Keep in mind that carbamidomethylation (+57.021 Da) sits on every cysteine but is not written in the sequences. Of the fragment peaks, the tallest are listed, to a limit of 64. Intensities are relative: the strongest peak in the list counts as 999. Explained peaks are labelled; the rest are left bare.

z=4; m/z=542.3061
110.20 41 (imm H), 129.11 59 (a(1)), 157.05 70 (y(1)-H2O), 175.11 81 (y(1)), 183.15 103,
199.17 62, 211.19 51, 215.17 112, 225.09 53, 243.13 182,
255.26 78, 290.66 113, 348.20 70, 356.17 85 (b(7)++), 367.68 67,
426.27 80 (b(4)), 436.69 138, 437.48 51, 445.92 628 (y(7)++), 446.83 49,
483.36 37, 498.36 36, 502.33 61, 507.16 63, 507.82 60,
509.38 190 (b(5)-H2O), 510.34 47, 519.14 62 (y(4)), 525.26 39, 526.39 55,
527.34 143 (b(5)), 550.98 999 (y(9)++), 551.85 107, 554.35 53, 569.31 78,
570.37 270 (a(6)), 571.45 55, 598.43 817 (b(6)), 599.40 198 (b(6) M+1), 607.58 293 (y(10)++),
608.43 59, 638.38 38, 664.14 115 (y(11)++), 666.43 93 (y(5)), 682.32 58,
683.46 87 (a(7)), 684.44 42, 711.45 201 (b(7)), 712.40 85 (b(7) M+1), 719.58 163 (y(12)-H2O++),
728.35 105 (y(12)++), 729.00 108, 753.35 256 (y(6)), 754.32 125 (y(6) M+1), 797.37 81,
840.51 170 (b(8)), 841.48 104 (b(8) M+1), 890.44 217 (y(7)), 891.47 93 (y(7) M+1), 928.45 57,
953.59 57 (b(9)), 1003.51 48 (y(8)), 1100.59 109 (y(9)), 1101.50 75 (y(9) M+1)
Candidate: RIGVTAIELLPIHSFTQDR (0.99)
Modifications: none | Formula: C97H160N28O28 | Calculated mass: 2165.1957 Da | Explained intensity: 73% | Bonds covered: 13 of 18 | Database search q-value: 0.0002

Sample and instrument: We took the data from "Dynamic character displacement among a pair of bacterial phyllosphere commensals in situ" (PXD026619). Organisms in this study: Rhizobium sp. Leaf68 and Sphingomonas sp. Leaf257. The protein sample was treated with trypsin for digestion. Recorded with HCD fragmentation (instrument: Orbitrap Fusion). Low-resolution MS/MS; allow 0.5 m/z on fragment masses.